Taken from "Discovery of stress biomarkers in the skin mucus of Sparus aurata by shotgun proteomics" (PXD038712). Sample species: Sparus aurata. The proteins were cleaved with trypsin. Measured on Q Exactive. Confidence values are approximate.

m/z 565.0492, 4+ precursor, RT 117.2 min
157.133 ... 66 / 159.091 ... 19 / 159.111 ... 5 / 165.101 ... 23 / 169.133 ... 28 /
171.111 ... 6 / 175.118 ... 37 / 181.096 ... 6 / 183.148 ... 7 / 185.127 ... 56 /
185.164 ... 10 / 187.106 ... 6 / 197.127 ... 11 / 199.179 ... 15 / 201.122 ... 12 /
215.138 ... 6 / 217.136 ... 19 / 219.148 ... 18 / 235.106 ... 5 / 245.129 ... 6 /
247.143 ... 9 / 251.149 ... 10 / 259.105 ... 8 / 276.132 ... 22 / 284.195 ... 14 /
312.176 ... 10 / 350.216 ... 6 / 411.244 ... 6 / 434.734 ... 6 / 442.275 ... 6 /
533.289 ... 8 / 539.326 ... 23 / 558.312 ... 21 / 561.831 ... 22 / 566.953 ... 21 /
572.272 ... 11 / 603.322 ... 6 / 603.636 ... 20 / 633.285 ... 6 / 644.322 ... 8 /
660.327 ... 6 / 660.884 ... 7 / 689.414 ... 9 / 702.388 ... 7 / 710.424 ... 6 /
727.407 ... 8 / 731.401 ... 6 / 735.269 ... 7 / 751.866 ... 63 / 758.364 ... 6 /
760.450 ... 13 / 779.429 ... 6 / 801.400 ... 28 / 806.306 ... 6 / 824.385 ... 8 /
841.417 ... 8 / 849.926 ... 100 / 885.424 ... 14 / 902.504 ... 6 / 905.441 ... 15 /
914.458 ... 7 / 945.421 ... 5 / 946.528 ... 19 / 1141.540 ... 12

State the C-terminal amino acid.
R, arginine.

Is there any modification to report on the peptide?
No, none.

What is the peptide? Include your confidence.
ALVFQPVSQLRDETDFVHR
Chance of being right: 0.99
Alternatives: none close

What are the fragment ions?
175.118 = y1, 312.176 = y2, 411.244 = y3, 558.312 = y4, 644.322 = y10++, 751.866 = y12++, 801.400 = y13++, 849.926 = y14++, 566.953 = y14+++, 185.127 = b2, 284.195 = b3, 885.424 = y7-H2O, 905.441 = y15-NH3++, 157.133 = a2, 159.111 = int VS-CO, 169.133 = int PV-CO, 187.106 = int VS, 197.127 = int PV, 219.148 = int VF-CO, 247.143 = int VF, 276.132 = int FQ

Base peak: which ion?
The peak at m/z 849.926 belongs to y14++, i.e. the last 14 residues (PVSQLRDETDFVHR), charge 2+.

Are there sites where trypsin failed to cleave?
1: after R11.

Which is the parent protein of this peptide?
ATP-dependent 6-phosphofructokinase (PFKP, A0A671Z1C6), residues 777 to 795.

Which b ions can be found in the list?
b2 and b3.